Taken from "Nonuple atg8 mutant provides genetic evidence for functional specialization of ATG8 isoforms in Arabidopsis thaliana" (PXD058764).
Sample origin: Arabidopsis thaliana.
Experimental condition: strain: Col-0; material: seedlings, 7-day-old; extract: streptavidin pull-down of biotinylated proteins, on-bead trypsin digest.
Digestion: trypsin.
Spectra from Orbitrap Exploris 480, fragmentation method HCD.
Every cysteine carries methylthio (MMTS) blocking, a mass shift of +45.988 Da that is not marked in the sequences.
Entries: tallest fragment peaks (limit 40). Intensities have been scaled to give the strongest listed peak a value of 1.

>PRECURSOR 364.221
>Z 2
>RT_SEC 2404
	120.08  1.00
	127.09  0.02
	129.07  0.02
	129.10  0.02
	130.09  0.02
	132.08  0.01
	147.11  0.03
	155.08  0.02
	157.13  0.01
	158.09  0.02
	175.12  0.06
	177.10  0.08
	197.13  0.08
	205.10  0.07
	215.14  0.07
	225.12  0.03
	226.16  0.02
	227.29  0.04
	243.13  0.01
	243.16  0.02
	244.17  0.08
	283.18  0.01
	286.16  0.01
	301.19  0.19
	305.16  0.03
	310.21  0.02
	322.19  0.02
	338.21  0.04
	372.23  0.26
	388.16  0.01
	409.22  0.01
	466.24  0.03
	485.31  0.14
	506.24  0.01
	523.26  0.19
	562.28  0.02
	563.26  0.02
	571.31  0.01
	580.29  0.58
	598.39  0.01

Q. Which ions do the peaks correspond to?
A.
147.11	y1+ +K
244.17	y2+ +P
301.19	y3+ +G
372.23	y4+ +A
485.31	y5+ +L
243.16	y5++
598.39	y6+ +L
243.13	b2+ +EL
129.10	y1-H2O+
130.09	y1-NH3+
226.16	y2-H2O+
283.18	y3-H2O+
225.12	b2-H2O+
338.21	b3-H2O+
215.14	a2+

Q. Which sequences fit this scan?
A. ELLAGPK
Probability: 0.99

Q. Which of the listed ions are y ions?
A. y1, y2, y3, y4, y5 and y6.

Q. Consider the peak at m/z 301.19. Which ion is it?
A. The ion observed at m/z 301.19 is y3+. It represents the last 3 residues (GPK), charge 1+.

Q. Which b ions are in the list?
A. b2.